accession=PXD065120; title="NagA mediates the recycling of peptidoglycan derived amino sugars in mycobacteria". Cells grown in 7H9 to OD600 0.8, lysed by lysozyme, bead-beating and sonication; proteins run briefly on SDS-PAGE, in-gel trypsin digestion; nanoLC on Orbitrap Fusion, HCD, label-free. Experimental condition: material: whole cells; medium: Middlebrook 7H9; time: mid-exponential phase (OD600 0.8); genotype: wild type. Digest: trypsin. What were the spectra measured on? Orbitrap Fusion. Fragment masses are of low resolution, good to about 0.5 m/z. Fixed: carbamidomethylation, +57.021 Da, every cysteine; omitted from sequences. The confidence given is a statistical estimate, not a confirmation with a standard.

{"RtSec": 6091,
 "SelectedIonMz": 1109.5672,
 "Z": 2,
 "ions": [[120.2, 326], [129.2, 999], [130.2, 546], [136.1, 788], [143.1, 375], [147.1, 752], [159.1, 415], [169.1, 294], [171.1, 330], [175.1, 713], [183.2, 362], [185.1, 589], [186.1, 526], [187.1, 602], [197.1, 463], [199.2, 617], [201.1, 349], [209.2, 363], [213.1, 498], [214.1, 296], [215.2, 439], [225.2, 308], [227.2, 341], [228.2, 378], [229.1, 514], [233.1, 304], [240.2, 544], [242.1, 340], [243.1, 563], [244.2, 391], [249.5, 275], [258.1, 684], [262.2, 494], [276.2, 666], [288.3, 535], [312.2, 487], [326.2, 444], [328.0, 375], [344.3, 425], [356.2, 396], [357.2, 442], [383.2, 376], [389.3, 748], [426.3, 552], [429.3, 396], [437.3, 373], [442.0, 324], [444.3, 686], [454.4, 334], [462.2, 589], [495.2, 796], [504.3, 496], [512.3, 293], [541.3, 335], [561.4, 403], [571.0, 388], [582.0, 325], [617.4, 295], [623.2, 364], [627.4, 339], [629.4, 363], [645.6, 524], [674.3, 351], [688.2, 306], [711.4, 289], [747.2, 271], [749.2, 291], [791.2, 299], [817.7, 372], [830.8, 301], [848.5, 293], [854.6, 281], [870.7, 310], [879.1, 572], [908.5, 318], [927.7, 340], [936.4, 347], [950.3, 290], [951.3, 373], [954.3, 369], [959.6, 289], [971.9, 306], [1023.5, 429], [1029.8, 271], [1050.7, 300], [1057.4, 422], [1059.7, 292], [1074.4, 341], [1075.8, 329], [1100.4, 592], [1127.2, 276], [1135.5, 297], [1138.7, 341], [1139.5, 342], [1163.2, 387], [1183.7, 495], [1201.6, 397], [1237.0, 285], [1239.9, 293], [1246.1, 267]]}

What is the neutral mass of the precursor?
2217.120 Da, i.e. (m/z − 1.00728) × 2.

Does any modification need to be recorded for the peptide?
No modifications to list.

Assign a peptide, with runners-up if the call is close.
#1 SSTADVMETLARPLELDLEK | 99%

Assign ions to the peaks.
129.2 y1-H2O; 147.1 y1 or a2; 175.1 b2; 276.2 y2; 389.3 y3; 462.2 b5; 504.3 y4; 617.4 y5; 674.3 b7-H2O; 879.1 y15++; 1100.4 prec-H2O++; 1183.7 y10